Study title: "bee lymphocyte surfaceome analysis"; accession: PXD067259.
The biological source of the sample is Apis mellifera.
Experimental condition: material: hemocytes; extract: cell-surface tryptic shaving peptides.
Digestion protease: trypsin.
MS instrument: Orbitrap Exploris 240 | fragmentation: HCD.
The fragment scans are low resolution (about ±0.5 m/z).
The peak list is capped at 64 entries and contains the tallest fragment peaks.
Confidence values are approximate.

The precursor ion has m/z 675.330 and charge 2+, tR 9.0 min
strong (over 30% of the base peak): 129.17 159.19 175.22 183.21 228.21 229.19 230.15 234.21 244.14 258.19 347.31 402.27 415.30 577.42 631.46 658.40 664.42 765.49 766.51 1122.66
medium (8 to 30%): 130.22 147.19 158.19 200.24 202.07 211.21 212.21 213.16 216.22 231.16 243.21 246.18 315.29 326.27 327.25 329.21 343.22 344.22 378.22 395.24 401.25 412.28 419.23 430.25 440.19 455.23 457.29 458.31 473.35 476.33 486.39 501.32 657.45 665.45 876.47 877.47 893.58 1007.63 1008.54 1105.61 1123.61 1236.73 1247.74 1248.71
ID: LNDNQTSTEISK
Certainty: 99%
Next best: none found
Elemental formula: C54H92N16O24
Taxon: Apis mellifera
Peak identities:
mz,ion
234.21,y2
765.49,y7
664.42,y6
228.21,b2
347.31,y3
1122.66,y10
766.51,y7 isotope
129.17,y1-H2O
577.42,y5
147.19,y1
211.21,b2-NH3
476.33,y4
326.27,b3-NH3
343.22,b3
1007.63,y9
876.47,y8-NH3
1123.61,y10 isotope
458.31,y4-H2O
200.24,a2
893.58,y8
216.22,y2-H2O
457.29,b4
440.19,b4-NH3
1008.54,y9 isotope
1236.73,y11
315.29,a3
329.21,y3-H2O
665.45,y6 isotope
1105.61,y10-NH3
877.47,y8-NH3 isotope